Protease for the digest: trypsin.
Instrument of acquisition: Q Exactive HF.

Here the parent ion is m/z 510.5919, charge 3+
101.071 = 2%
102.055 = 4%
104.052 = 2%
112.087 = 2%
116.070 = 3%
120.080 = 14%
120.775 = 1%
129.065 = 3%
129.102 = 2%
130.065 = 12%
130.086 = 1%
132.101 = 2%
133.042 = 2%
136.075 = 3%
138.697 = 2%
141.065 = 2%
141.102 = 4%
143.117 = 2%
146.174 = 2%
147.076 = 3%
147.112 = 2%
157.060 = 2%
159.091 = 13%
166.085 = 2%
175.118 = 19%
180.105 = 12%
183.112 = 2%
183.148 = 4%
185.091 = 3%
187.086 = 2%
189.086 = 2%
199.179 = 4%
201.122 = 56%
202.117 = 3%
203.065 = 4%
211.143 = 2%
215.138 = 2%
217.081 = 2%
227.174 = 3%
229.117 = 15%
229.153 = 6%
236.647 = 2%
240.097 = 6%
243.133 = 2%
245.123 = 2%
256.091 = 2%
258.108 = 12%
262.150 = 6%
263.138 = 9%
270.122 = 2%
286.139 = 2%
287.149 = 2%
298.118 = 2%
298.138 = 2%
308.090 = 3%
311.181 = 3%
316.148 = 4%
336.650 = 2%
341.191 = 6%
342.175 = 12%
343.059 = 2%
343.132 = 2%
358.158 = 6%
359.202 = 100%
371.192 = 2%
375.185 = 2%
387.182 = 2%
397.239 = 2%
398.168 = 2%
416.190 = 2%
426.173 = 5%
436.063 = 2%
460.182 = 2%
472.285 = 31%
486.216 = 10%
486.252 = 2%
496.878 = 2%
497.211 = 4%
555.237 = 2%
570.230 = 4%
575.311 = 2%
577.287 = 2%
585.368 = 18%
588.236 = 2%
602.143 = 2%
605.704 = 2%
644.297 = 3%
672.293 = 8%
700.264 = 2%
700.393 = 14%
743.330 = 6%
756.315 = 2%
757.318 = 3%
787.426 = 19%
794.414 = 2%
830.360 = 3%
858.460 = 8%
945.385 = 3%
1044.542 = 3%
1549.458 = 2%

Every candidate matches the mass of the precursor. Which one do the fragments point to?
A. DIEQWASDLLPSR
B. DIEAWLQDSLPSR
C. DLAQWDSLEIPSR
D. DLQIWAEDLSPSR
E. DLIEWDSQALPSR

Select A (DIEQWASDLLPSR).

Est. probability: 99%
Peak assignments:
* 101.071 = immonium Q
* 102.055 = immonium E
* 112.087 = immonium R-NH3
* 159.091 = immonium W
* 175.118 = y1
* 180.105 = y3^2+
* 183.148 = internal LP-CO
* 185.091 = internal PS
* 199.179 = internal LL-CO
* 201.122 = a2
* 203.065 = internal SD
* 211.143 = internal LP
* 215.138 = internal IE-CO
* 227.174 = internal LL
* 229.117 = b2
* 236.647 = y4^2+
* 240.097 = internal EQ-H2O
* 243.133 = internal IE
* 245.123 = y2-NH3
* 258.108 = internal EQ
* 262.150 = y2
* 298.138 = internal SDL-H2O
* 316.148 = internal SDL
* 341.191 = y3-H2O
* 342.175 = y3-NH3
* 358.158 = b3
* 359.202 = y3
* 371.192 = internal IEQ
* 387.182 = internal ASDL
* 460.182 = internal WASD
* 472.285 = y4
* 486.216 = b4
* 585.368 = y5
* 644.297 = a5
* 672.293 = b5
* 700.393 = y6
* 743.330 = b6
* 787.426 = y7
* 830.360 = b7
* 858.460 = y8
* 945.385 = b8
* 1044.542 = y9